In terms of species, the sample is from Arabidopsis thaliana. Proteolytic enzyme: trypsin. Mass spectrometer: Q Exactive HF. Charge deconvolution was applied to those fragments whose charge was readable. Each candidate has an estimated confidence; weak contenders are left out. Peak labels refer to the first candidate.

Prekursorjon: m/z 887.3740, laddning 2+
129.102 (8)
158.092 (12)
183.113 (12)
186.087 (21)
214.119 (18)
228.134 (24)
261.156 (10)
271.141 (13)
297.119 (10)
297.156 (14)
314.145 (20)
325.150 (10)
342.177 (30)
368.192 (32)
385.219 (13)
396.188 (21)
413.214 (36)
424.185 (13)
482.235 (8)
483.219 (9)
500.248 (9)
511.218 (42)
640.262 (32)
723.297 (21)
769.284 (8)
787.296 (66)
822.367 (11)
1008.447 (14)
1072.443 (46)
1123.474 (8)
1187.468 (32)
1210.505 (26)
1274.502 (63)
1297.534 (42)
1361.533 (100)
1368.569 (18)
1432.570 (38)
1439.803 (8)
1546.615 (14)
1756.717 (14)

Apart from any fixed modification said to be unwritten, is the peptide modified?
Yes. Mods: oxidation on M11 and dioxidation on M14.

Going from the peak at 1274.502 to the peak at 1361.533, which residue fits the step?
The gap equals 87.031 and corresponds to serine (S), which has a residue mass of 87.032.

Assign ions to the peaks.
y2 +NK (261.156); y3 +M[Dioxidation] (424.185); y4 +S (511.218); y5 +E (640.262); y6 +M[Oxidation] (787.296); y8 +WV (1072.443); y9 +D (1187.468); y10 +S (1274.502); y11 +S (1361.533); y12 +A (1432.570); y13 +N (1546.615); b3 +AGV (228.134); b4 +N (342.177); b5 +A (413.214); b6 +S (500.248); y1-H2O (129.102); y6-CH4SO (723.297); y6-H2O (769.284); y7-CH4SO (822.367); y8-CH4SO (1008.447); y9-CH4SO (1123.474); y10-CH4SO (1210.505); y11-CH4SO (1297.534); y12-CH4SO (1368.569); b4-NH3 (325.150); b5-NH3 (396.188); b6-H2O (482.235); b6-NH3 (483.219); a5 (385.219); internal-NA-CO (158.092); internal-NA (186.087); internal-VN (214.119); internal-GVN (271.141)

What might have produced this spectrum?
AGVNASSDWVM[Oxidation]ESM[Dioxidation]NK
P(correct): 90%
Close rivals: none

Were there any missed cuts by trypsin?
None present.